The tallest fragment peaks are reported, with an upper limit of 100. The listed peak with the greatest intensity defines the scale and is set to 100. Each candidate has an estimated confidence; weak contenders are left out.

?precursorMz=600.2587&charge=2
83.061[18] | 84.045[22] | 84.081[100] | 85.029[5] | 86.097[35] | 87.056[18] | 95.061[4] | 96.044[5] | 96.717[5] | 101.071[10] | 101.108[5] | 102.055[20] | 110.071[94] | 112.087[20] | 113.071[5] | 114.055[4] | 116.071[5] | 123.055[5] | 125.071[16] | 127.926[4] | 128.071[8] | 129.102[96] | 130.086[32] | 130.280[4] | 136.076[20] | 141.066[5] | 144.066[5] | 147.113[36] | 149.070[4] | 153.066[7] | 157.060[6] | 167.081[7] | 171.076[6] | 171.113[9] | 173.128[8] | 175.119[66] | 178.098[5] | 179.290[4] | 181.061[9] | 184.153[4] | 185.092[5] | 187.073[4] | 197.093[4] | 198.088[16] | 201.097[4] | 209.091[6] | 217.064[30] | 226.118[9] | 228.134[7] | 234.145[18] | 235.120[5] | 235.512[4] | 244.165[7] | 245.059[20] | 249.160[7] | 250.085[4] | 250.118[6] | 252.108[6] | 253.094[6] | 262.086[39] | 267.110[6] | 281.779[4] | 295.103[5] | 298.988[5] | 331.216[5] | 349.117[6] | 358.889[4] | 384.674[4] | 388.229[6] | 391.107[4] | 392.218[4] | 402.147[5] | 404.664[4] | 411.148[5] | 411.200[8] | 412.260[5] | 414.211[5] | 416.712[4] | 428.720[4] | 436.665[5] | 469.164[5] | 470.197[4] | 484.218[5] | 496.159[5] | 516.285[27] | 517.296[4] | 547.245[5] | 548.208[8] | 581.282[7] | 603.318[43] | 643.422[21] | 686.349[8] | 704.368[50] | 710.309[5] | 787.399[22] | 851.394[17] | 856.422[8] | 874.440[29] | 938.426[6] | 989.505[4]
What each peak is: 87.06 -> imm(N), 112.09 -> imm(R-NH3), 175.12 -> y1, 198.09 -> b2-CH4SO, 245.06 -> b2-NH3, 262.09 -> b2, 349.12 -> b3, 388.23 -> y3, 496.16 -> b4, 516.29 -> y5, 603.32 -> y6, 686.35 -> y7-H2O, 704.37 -> y7, 787.40 -> y8-CH4SO, 851.39 -> y8, 874.44 -> y9-CH4SO, 938.43 -> y9
Peptide call: M[Oxidation]NSM[Oxidation]TSGANVR (99%)
Chemical formula: C44H78N16O19S2; Error: -3.5 ppm; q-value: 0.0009; Protein: Meiotic sister-chromatid recombination protein 3 (MSC3, Q05812); Protein positions: 125-135; Organism: Saccharomyces cerevisiae; Precursor neutral mass: 1198.503 Da

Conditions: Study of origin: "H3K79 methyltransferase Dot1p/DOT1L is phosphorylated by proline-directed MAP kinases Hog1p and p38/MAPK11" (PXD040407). Source organism: Saccharomyces cerevisiae. The study maps sites on the H3K79 methyltransferase Dot1p that are phosphorylated by the MAP kinase Hog1p, using in vitro kinase assays with dead-kinase controls (Hog1p-K52R, Hog1p-D144A) to rule out co-purified kinases. This entry holds one run: Dot1p purified from a yeast hog1 slt2 double-knockout strain. Sample details: material: purified Dot1p protein (gel band). Proteolysis was carried out with trypsin. Measurements were performed with Q Exactive HF as the instrument.